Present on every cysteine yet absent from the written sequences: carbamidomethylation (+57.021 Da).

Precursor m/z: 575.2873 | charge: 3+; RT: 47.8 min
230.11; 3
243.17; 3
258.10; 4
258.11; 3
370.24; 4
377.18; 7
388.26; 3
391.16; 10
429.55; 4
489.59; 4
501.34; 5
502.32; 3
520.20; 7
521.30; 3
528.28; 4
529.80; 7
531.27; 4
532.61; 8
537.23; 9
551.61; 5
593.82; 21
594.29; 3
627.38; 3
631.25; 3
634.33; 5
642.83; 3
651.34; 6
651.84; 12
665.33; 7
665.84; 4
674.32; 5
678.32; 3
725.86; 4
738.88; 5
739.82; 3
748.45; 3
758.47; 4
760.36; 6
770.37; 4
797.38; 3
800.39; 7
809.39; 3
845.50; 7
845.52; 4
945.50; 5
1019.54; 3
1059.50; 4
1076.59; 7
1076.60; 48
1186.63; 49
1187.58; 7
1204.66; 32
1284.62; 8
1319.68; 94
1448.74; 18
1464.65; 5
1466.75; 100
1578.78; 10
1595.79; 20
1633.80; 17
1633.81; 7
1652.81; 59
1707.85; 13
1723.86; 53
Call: AGEFDQGSSSEKIQKL
Estimated confidence: 0.99
Elemental formula: C73H118N20O28; Calculated mass: 1722.8424 Da; Source protein: Chymotrypsinogen A (P00766); Protein positions: 68-83; Taxon: Bos taurus; Neutral mass: 1722.840 Da; Cleavage: one end was not made by the enzyme; Order not fixed by the main ion series: G7-S9, E11-K12, K15-L16
Peak annotations: a3 = 230.11, y2-NH3 = 243.17, b3 = 258.10, y3 = 388.26, internal FDQ = 391.16, y13+++ = 489.59, y4 = 501.34, b5 = 520.20, y10-H2O++ = 529.80, y15+++ = 551.61, y11-H2O++ = 593.82, y12-H2O++ = 651.34, y12-NH3++ = 651.84, y6 = 758.47, y7 = 845.50, y10 = 1076.60, y11-H2O = 1186.63, y11 = 1204.66, y12 = 1319.68, y13-H2O = 1448.74, b14 = 1464.65, y13 = 1466.75, y14-NH3 = 1578.78, y14 = 1595.79, y15 = 1652.81

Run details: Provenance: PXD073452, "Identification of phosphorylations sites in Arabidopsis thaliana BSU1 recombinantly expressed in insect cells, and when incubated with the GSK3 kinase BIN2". The sample was obtained from Arabidopsis thaliana. Proteins were proteolysed with chymotrypsin.